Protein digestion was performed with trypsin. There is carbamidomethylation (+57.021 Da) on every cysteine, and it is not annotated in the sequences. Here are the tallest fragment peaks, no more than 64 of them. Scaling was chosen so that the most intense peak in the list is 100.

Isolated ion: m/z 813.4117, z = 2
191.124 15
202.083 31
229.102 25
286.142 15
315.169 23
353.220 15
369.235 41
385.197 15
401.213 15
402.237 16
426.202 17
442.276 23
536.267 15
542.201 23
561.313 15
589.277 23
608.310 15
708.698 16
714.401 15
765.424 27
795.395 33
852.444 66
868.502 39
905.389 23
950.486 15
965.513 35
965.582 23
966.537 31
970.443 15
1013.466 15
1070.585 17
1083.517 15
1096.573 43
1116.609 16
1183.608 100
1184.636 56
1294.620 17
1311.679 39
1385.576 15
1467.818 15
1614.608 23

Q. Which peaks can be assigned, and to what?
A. 765.424 -> y6+; 852.444 -> y7+; 965.513 -> y8+; 1096.573 -> y9+; 1183.608 -> y10+; 1311.679 -> y11+; 202.083 -> b2+; 315.169 -> b3+; 1294.620 -> y11-NH3+; 426.202 -> b4-NH3+

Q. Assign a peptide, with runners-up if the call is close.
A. SNLQSMLSTFQLEK, confident, 99%

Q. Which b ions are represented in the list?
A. b2 and b3.

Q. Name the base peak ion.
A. You are looking at y10+ at m/z 1183.608, which corresponds to the last 10 residues (SMLSTFQLEK), charge 1+.

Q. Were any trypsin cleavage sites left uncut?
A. Missed cleavages: none.